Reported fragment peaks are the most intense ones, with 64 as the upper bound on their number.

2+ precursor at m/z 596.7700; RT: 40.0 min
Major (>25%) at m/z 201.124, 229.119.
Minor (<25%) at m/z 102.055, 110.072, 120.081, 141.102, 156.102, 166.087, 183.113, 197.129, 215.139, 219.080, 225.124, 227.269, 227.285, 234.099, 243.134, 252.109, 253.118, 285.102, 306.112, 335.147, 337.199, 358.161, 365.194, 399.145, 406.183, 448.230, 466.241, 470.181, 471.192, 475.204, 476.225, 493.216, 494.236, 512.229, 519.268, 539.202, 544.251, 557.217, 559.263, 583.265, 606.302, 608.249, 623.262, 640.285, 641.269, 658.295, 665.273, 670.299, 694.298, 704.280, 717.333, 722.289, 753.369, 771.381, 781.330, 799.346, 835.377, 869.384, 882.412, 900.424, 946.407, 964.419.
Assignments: 166.087 (y1 +F); 253.118 (y2 +S); 471.192 (y4 +M[+15.9949]A); 608.249 (y5 +H); 665.273 (y6 +G); 722.289 (y7 +G); 835.377 (y8 +L); 964.419 (y9 +E); 229.119 (b2 +DL); 358.161 (b3 +E); 869.384 (b8); 544.251 (y5-CH4SO); 658.295 (y7-CH4SO); 704.280 (y7-H2O); 771.381 (y8-CH4SO); 900.424 (y9-CH4SO); 946.407 (y9-H2O); 201.124 (a2); 215.139 (LE-CO internal); 219.080 (M[+15.9949]A internal); 225.124 (LE-H2O internal); 243.134 (LE internal); 252.109 (GGH internal); 285.102 (HM[+15.9949] internal); 306.112 (M[+15.9949]AS internal); 365.194 (LGGH internal); 399.145 (GGHM[+15.9949] internal); 102.055 (immonium E); 110.072 (immonium H); 120.081 (immonium F)
Leading candidate: DLELGGHM[+15.9949]ASF
Estimated confidence: 99%
Competing matches: none in contention
Theoretical neutral mass: 1191.5230 Da; Mass error: +2.0 ppm; Specificity: one end was not made by the enzyme

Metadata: The digest was prepared with trypsin. Fragmentation | HCD.